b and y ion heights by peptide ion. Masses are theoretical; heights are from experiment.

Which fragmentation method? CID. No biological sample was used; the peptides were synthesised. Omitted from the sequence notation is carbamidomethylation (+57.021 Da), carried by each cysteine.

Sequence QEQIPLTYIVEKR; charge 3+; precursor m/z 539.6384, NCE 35
1185.651:1(b10) 1118.657:2(y9)
1086.583:1(b9) 1021.604:1(y8)
973.499:3(b8) 908.520:4(y7)
810.436:1(b7) 807.472:4(y6)
744.925:5(y12^2) 721.898:3(b12^2)
709.388:14(b6) 680.403:96(y11^2)
644.409:9(y5) 616.374:109(y10^2)
596.304:16(b5) 559.832:1000(y9^2)
531.325:67(y4) 511.306:45(y8^2)
499.251:12(b4) 432.257:9(y3)
404.240:9(y6^2) 386.167:4(b3)
303.214:53(y2) 266.166:2(y4^2)
258.108:16(b2) 216.632:1(y3^2)
175.119:15(y1) 152.111:1(y2^2)

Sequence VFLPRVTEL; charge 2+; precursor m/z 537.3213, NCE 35
974.567:29(y8) 942.541:86(b8)
827.499:605(y7) 813.498:87(b7)
714.414:1000(y6) 712.450:36(b6)
617.362:15(y5) 613.382:14(b5)
487.787:25(y8^2) 471.774:190(b8^2)
461.261:9(y4) 414.253:256(y7^2)
407.253:4(b7^2) 362.192:17(y3)
360.228:264(b3) 357.711:11(y6^2)
356.729:1(b6^2) 261.145:23(y2)
247.144:511(b2)

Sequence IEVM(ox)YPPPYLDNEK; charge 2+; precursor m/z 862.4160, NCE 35
1577.719:3(b13) 1481.698:7(y12)
1448.677:5(b12) 1382.630:28(y11)
1334.634:12(b11) 1235.594:153(y10)
1219.607:23(b10) 1106.523:28(b9)
1072.531:1000(y9) 975.478:102(y8)
943.459:5(b8) 878.425:23(y7)
846.407:22(b7) 781.373:7(y6)
749.354:70(b6) 741.353:158(y12^2)
691.818:39(y11^2) 652.301:244(b5)
618.309:36(y5) 618.301:36(y10^2)
536.769:31(y9^2) 505.225:27(y4)
489.238:45(b4) 488.243:5(y8^2)
390.198:20(y3) 342.202:12(b3)
276.155:2(y2) 243.134:2(b2)

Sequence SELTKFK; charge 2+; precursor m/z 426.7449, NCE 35
765.451:13(y6) 706.377:62(b6)
636.408:1000(y5) 559.309:21(b5)
523.324:416(y4) 431.214:14(b4)
422.276:2(y3) 383.229:51(y6^2)
353.692:1(b6^2) 330.166:62(b3)
318.708:115(y5^2) 294.181:112(y2)
280.158:1(b5^2) 262.166:1(y4^2)
217.082:476(b2) 147.113:26(y1)

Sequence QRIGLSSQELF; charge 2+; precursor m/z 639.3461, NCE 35
1149.626:4(y10) 1112.606:42(b10)
999.522:275(b9) 993.525:77(y9)
880.441:34(y8) 870.479:552(b8)
823.420:11(y7) 742.421:54(b7)
710.336:65(y6) 655.389:68(b6)
623.304:53(y5) 575.317:18(y10^2)
568.357:166(b5) 556.807:1000(b10^2)
536.271:24(y4) 500.265:610(b9^2)
455.272:20(b4) 435.743:42(b8^2)
408.213:136(y3) 398.251:46(b3)
328.198:7(b6^2) 285.167:61(b2)
279.170:114(y2)

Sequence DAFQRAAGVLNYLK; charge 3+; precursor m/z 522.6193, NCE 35
1143.591:1(b11) 1029.548:3(b10)
948.551:7(y9) 916.464:52(b9)
877.514:44(y8) 817.395:95(b8)
806.477:415(y7) 760.374:62(b7)
749.456:61(y6) 725.912:6(y13^2)
710.373:164(b13^2) 690.393:1000(y12^2)
689.337:60(b6) 653.831:44(b12^2)
650.387:565(y5) 618.299:40(b5)
616.859:443(y11^2) 572.299:37(b11^2)
552.830:105(y10^2) 537.303:227(y4)
515.277:64(b10^2) 474.779:10(y9^2)
462.198:26(b4) 458.735:543(b9^2)
439.261:38(y8^2) 423.260:53(y3)
409.201:100(b8^2) 403.742:76(y7^2)
380.690:260(b7^2) 375.231:43(y6^2)
345.172:106(b6^2) 334.140:50(b3)
325.697:51(y5^2) 309.653:17(b5^2)
269.155:2(y4^2) 260.197:14(y2)
212.134:1(y3^2) 187.071:60(b2)
147.113:1(y1)

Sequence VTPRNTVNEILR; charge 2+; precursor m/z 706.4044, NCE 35
1237.690:699(b11) 1211.686:31(y10)
1124.606:548(b10) 1114.633:9(y9)
1011.522:968(b9) 958.532:772(y8)
882.479:174(b8) 844.489:301(y7)
768.436:129(b7) 743.441:214(y6)
669.368:253(b6) 656.870:151(y11^2)
644.373:348(y5) 606.346:1000(y10^2)
568.320:208(b5) 562.807:132(b10^2)
557.820:75(y9^2) 530.330:377(y4)
506.265:156(b9^2) 454.277:125(b4)
401.287:786(y3) 384.722:92(b7^2)
372.224:51(y6^2) 335.188:26(b6^2)
298.176:26(b3) 288.203:273(y2)
201.123:23(b2)

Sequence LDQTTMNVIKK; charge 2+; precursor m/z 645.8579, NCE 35
1177.625:18(y10) 1144.603:58(b10)
1062.598:103(y9) 1016.508:143(b9)
934.539:528(y8) 903.424:121(b8)
833.491:540(y7) 804.356:16(b7)
732.444:366(y6) 690.313:33(b6)
601.403:243(y5) 589.316:511(y10^2)
572.805:39(b10^2) 559.272:82(b5)
531.802:1000(y9^2) 487.360:66(y4)
467.773:23(y8^2) 458.225:103(b4)
417.249:23(y7^2) 388.292:97(y3)
357.177:85(b3) 301.205:3(y5^2)
275.208:127(y2) 229.118:81(b2)

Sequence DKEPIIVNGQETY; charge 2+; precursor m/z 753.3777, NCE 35
1390.721:1(y12) 1324.674:27(b12)
1262.626:94(y11) 1223.627:166(b11)
1133.584:299(y10) 1094.584:80(b10)
1036.531:18(y9) 966.525:38(b9)
923.447:650(y8) 909.504:198(b8)
810.363:710(y7) 795.461:1000(b7)
711.294:709(y6) 696.393:791(b6)
662.841:284(b12^2) 612.317:41(b11^2)
597.251:105(y5) 583.309:499(b5)
540.230:19(y4) 483.766:1(b9^2)
470.225:10(b4) 455.256:6(b8^2)
412.171:33(y3) 398.234:2(b7^2)
373.172:144(b3) 283.129:72(y2)
244.129:28(b2)

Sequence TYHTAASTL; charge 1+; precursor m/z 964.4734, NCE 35
863.426:3(y8) 833.379:491(b8)
732.331:533(b7) 700.362:538(y7)
645.299:1000(b6) 574.262:330(b5)
563.304:27(y6) 503.225:216(b4)
462.256:11(y5) 402.177:179(b3)
391.219:11(y4) 320.182:4(y3)

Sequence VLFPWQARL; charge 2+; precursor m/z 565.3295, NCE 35
1030.583:4(y8) 998.557:1(b8)
917.499:281(y7) 842.456:16(b7)
771.419:216(b6) 770.431:657(y6)
673.378:16(y5) 643.360:5(b5)
515.795:20(y8^2) 499.782:102(b8^2)
487.299:19(y4) 459.253:1000(y7^2)
457.281:4(b4) 385.719:193(y6^2)
360.228:230(b3) 359.240:40(y3)
337.193:8(y5^2) 288.203:19(y2)
213.160:165(b2)